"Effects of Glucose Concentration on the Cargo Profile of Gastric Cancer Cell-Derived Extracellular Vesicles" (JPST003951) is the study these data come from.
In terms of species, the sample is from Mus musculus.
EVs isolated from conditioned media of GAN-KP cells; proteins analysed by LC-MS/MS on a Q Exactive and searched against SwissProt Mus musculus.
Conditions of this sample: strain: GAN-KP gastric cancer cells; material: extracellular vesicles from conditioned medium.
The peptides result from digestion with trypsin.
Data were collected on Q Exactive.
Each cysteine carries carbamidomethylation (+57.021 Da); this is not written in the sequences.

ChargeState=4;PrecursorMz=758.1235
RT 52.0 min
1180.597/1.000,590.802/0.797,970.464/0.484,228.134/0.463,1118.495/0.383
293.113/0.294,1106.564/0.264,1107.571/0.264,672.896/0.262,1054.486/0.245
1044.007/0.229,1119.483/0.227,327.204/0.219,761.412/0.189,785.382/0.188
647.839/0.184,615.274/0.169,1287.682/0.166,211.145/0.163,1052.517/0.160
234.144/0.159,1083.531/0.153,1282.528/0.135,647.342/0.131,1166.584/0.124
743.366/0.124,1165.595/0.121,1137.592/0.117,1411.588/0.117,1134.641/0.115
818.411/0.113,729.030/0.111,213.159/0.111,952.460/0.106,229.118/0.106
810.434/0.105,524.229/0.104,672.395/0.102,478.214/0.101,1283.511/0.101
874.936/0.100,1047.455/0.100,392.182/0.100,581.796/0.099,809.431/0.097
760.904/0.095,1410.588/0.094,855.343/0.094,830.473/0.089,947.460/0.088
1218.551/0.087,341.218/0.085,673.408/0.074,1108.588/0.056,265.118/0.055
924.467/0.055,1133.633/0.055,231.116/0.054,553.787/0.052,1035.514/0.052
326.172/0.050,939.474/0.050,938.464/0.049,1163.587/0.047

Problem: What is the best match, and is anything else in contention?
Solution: KPPM[+15.9949]M[+15.9949]SIDDAYEVLNLPIGQGLHDESK, probability 0.99

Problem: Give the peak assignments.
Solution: {"234.144": "y2", "478.214": "y4", "615.274": "y5", "785.382": "y7", "970.464": "y9", "1083.531": "y10", "1180.597": "y11", "590.802": "y11++", "647.342": "y12++", "760.904": "y14++", "810.434": "y15++", "1163.587": "y21++", "1047.455": "b9", "524.229": "b9++", "1118.495": "b10", "1410.588": "b12", "952.460": "y9-H2O", "581.796": "y11-H2O++", "1054.486": "b10-CH4SO", "211.145": "internal LP", "213.159": "internal VL", "228.134": "internal LN", "229.118": "internal ID", "265.118": "internal YE-CO", "293.113": "internal YE", "327.204": "internal VLN", "341.218": "internal LNL", "392.182": "internal YEV", "647.839": "y12++ M+1", "1411.588": "b12 M+1"}

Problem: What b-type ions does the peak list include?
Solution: b9, b10 and b12.

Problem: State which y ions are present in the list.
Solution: y2, y4, y5, y7, y9, y10, y11, y12, y14, y15 and y21.

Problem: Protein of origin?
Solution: DnaJ heat shock protein family (Hsp40) member C13 (Dnajc13, D4AFX7), residues 1298 to 1324.

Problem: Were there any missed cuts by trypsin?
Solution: None.